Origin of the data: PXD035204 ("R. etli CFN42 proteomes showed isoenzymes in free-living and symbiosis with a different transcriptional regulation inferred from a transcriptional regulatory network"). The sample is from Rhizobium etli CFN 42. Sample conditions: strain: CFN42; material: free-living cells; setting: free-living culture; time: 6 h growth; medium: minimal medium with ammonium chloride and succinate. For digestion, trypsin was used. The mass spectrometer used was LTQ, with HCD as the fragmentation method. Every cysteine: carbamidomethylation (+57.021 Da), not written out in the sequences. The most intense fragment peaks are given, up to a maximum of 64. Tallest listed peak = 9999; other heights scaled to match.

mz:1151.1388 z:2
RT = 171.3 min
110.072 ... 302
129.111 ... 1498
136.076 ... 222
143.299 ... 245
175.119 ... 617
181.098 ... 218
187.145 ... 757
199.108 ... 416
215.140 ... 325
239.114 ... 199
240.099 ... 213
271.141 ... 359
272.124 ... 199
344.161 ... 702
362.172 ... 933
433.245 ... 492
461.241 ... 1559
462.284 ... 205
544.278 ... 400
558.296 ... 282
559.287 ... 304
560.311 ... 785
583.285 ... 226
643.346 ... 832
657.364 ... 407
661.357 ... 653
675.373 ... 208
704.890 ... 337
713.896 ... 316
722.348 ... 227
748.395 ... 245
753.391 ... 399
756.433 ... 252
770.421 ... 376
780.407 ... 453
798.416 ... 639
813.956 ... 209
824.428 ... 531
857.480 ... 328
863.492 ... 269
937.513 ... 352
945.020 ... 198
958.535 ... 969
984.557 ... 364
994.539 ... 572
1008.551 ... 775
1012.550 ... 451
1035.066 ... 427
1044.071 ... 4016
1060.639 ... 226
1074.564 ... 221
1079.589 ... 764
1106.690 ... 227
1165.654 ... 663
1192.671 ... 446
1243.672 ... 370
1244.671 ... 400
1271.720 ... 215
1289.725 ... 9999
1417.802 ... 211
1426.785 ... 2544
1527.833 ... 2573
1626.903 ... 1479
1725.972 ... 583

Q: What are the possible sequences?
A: TIPTYVVTHPLAALAGLSSYAR (0.99)

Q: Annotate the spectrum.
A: y13 at 1289.725, y20(2+) at 1044.071, y15 at 1527.833, y14 at 1426.785, PTYV internal at 461.241, y16 at 1626.903, PTY internal at 362.172, PTYVV internal at 560.311, y10 at 1008.551, y11 at 1079.589, a2 at 187.145, PTY-H2O internal at 344.161, PTYVVT internal at 661.357, y1 at 175.119, y17 at 1725.972, b9-H2O at 994.539, y8 at 824.428, b9 at 1012.550, y12 at 1192.671, y20-H2O(2+) at 1035.066, PT internal at 199.108, b6-H2O at 657.364, y7 at 753.391, a9 at 984.557, y9 at 937.513, y14-H2O(2+) at 704.890, b8-H2O at 857.480, b2 at 215.140, y14(2+) at 713.896, immonium H at 110.072, b5-H2O at 558.296, y17(2+) at 863.492, b7-H2O at 756.433, y5 at 583.285, immonium Y at 136.076, PT-H2O internal at 181.098, y13-H2O at 1271.720, y16(2+) at 813.956, b6 at 675.373, TH internal at 239.114, y18(2+) at 945.020

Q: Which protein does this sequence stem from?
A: Glucokinase (glk, Q2KDT9), residues 304 to 325.

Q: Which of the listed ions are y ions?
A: y1, y5, y7, y8, y9, y10, y11, y12, y13, y14, y15, y16, y17, y18 and y20.

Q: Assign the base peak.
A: At m/z 1289.725: y13, corresponding to the last 13 residues (PLAALAGLSSYAR), charge 1+.

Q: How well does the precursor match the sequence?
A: +4.4 ppm, based on a calculated m/z of 1151.1337.